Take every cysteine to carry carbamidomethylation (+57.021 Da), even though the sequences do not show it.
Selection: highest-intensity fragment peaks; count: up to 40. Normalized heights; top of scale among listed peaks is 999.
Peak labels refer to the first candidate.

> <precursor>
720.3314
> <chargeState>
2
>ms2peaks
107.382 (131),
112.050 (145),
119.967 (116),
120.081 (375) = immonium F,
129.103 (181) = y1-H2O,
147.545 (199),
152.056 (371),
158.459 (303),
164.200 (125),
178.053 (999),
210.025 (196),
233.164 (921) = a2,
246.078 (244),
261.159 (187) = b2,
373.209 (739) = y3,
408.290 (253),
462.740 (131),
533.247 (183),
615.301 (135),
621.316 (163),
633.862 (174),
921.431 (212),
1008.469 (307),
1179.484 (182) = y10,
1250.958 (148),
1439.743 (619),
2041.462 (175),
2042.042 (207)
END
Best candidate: LFTDMCEGLPEK (0.60)

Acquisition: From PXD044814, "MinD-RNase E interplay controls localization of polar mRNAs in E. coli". The sample derives from Escherichia coli. Digestion was done with trypsin. Instrument of acquisition: Q Exactive Plus. Processing: isotope clusters collapsed and converted to charge 1; other peaks left as measured.